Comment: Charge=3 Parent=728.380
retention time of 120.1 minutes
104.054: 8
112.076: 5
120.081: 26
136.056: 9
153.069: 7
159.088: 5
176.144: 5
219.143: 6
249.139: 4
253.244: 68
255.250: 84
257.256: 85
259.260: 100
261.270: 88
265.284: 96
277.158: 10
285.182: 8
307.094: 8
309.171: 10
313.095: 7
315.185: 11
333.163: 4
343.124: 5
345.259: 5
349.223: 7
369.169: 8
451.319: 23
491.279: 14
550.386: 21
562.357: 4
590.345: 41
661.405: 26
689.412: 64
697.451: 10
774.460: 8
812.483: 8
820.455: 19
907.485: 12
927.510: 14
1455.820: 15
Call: (tmtpro)-ADVVMSM(ox)TTDDFVK(tmtpro), very high
PTMs: a TMTpro tag on the N-terminus, oxidation on M7 and a TMTpro tag on K14
Monoisotopic mass: 2182.1147 Da
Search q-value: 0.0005
Precursor neutral mass: 2182.118 Da
Order not fixed by the main ion series: A1-D2, M7-T9
Matched peaks: 104.054: Imm-M, 120.081: Imm-F, 451.319: y1+, 491.279: b2+, 550.386: y2+, 562.357: a3+, 590.345: b3+, 689.412: b4+, 697.451: y3+, 812.483: y4+, 820.455: b5+, 907.485: b6+, 927.510: y5+

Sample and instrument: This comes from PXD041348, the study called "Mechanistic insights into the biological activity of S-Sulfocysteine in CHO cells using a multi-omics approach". organism=Cricetulus griseus. Conditions of this sample: run type: fraction series; strain: CHO-K1 GS; material: cells; extract: tryptic peptides, high pH reversed-phase fraction; fraction: fraction 3. Protease used: trypsin. Tandem mass spectra were obtained on timsTOF Pro.